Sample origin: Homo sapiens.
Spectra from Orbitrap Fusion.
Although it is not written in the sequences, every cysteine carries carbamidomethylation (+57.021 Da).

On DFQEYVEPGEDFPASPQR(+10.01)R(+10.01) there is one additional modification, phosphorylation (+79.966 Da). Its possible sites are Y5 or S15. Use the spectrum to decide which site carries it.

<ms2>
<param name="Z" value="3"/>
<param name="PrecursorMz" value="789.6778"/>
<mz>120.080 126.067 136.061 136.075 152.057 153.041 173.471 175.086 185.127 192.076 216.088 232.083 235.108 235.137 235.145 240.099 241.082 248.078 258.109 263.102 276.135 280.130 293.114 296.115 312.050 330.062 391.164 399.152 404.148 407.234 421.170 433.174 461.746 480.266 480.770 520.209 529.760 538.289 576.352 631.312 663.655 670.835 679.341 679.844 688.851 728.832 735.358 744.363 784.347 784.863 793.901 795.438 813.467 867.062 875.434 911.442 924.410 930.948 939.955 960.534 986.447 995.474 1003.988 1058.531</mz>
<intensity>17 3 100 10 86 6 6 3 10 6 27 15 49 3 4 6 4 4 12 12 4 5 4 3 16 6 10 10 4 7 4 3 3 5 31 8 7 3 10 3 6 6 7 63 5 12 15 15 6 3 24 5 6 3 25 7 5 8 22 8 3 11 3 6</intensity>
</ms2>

S15 is the site: DFQEYVEPGEDFPAS(+79.97)PQR(+10.01)R(+10.01). Checked against y8 2+ at 529.760, y12 2+ at 728.832 and y7 at 911.442: S15 fits, no fit for Y5.

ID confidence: confident
Fragment ions:
mz,ion
120.080,immonium F
136.075,immonium Y
185.127,y1
235.108,a2
240.099,int QE-H2O
258.109,int QE
263.102,b2
276.135,int FQ
293.114,int EY
391.164,b3
399.152,int PGED
407.234,y7-H3PO4 2+
421.170,int QEY
480.770,y8-H3PO4 2+
520.209,b4
529.760,y8 2+
538.289,y9-H3PO4 2+
576.352,y4
631.312,y11-H3PO4 2+
679.844,y12-H3PO4 2+
728.832,y12 2+
744.363,y13-H3PO4 2+
784.347,y13-H2O 2+
793.901,y14-H3PO4 2+
813.467,y7-H3PO4
875.434,y15-H3PO4 2+
911.442,y7
924.410,y15 2+
939.955,y16-H3PO4 2+
960.534,y8-H3PO4
1003.988,y17-H3PO4 2+